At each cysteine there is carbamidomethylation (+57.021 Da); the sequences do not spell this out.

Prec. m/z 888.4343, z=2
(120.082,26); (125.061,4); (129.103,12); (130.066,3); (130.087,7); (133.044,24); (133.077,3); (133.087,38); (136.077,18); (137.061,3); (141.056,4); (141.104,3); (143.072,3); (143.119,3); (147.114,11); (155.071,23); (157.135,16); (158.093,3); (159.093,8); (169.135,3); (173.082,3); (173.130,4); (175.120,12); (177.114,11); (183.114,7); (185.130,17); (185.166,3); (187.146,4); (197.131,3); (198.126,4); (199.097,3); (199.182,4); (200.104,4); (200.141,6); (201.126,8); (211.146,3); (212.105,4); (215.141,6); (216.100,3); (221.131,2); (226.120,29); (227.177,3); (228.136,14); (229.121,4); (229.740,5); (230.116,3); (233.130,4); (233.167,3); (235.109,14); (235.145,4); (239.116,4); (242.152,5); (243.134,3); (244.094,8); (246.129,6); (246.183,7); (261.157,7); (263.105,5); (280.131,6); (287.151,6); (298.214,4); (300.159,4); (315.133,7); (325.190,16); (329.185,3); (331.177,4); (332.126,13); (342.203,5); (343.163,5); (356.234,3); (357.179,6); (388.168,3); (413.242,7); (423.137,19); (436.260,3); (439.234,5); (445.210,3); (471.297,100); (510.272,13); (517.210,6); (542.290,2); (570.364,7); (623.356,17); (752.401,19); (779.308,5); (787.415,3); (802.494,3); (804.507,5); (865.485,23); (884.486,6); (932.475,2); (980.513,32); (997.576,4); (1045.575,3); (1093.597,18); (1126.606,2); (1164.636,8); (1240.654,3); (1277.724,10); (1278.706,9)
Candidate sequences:
  DFCLNEINEAVPQVK [0.99]
Modified residues: only the fixed ones; Chemical formula: C77H122N20O26S; Matched intensity: 34%; Backbone bonds with an ion: 9 of 14; From protein: G protein-coupled receptor kinase 3 (GRK3, P35626); Location: 70-84; Order not shown by the fragments: D1-F2, N5-E6, N8-A10, P12-Q13
Assignments:
- y4, 471.30
- imm(F), 120.08
- imm(C(cam)), 133.04
- b3, 423.14
- internal-VPQ, 325.19
- a2, 235.11
- y1-H2O, 129.10
- y1, 147.11
- internal-NEA, 315.13
- y1-NH3, 130.09
- y5, 570.36
- y2, 246.18
- internal-CLNE, 517.21
- internal-LNE, 357.18
- y8, 884.49
- b6, 779.31
- b2, 263.11
- y9, 997.58
- internal-EAV, 300.16
- internal-CLN, 388.17
- y3-H2O, 356.23
- y11, 1240.65

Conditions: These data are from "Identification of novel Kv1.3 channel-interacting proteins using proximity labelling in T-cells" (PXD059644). The material is from Homo sapiens. The sample: strain: Jurkat clone E6-1; material: cells; medium: RPMI-1640 with 10% FBS. Proteins were subjected to digestion with trypsin. MS instrument: Q Exactive. Fragments with a clear isotope pattern were recalculated as singly charged ions.